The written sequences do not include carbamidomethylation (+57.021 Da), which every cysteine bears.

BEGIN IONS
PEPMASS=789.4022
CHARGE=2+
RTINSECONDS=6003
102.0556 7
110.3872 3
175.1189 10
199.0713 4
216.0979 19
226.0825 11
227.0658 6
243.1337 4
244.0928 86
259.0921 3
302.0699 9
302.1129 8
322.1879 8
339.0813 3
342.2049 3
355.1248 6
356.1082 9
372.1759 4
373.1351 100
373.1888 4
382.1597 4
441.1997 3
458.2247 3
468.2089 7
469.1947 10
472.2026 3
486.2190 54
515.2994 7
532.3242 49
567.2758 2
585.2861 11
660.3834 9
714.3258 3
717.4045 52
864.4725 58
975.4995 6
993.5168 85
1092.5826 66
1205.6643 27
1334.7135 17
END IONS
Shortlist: {"NEELVEFGQPLFR": "confident, 99%"}
PTMs: none; Monoisotopic mass: 1576.7886 Da; Backbone bonds with an ion: 10 of 12; Protein match: Biotin carboxyl carrier protein of acetyl-CoA carboxylase (BSQ49_03620, A0A3Q8CBQ7); Residues: 137-149; Taxon: Liquorilactobacillus hordei; Measured neutral mass: 1576.790 Da
What each peak is: 175.1189 y1 | 322.1879 y2 | 532.3242 y4 | 660.3834 y5 | 717.4045 y6 | 864.4725 y7 | 993.5168 y8 | 1092.5826 y9 | 1205.6643 y10 | 1334.7135 y11 | 244.0928 b2 | 373.1351 b3 | 486.2190 b4 | 585.2861 b5 | 714.3258 b6 | 515.2994 y4-NH3 | 975.4995 y8-H2O | 226.0825 b2-H2O | 227.0658 b2-NH3 | 355.1248 b3-H2O | 356.1082 b3-NH3 | 468.2089 b4-H2O | 469.1947 b4-NH3 | 567.2758 b5-H2O | 216.0979 a2 | 458.2247 a4 | 243.1337 internal EL | 259.0921 internal EE | 342.2049 internal ELV | 372.1759 internal EEL | 102.0556 imm. E

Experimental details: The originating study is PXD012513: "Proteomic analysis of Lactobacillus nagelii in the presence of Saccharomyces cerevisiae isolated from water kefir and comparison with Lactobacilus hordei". Sample conditions: organism: Liquorilactobacillus hordei; strain: TMW 1.1822; material: whole culture cells; treatment: none (single culture); time: 10 hour; medium: water kefir medium. Protease for the digest: trypsin. Note that the data were acquired on Q Exactive HF with HCD fragmentation.